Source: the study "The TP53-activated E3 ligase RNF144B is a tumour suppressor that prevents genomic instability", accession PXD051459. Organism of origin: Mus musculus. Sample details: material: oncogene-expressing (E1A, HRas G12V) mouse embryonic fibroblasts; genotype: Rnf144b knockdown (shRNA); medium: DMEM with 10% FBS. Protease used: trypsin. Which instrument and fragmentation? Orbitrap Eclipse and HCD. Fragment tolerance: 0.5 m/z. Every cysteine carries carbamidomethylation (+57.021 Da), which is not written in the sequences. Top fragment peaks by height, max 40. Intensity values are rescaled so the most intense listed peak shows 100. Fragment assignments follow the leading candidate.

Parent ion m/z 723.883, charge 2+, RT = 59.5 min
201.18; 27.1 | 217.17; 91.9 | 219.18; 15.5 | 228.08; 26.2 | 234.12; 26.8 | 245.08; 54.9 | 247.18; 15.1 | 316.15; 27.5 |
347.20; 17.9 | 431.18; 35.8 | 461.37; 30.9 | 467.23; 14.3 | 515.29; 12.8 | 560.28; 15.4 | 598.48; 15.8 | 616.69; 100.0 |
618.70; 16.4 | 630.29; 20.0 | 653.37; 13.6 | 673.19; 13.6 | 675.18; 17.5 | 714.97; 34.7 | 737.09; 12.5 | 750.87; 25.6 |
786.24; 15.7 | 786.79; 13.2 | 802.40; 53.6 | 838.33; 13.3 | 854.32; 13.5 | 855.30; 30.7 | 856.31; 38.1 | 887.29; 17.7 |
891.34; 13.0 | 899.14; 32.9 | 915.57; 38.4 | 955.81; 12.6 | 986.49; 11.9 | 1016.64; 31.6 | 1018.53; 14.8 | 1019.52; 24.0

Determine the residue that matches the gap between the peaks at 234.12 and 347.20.
Gap: 113.08 | Match: leucine or isoleucine (L/I) | Residue mass: 113.08

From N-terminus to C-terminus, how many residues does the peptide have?
The peptide is 13 residues long.

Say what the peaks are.
234.12 is y2, 347.20 is y3, 461.37 is y4, 560.28 is y5, 802.40 is y7, 915.57 is y8, 1016.64 is y9, 245.08 is b2, 316.15 is b3, 431.18 is b4, 887.29 is b8, 986.49 is b9, 228.08 is b2-17, 217.17 is a2, 714.97 is precursor-18^2+

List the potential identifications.
PFADTLNQVNISK (confidence 99%)

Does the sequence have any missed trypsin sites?
Zero missed sites.

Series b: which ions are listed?
b2, b3, b4, b8 and b9.

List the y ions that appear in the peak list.
y2, y3, y4, y5, y7, y8 and y9.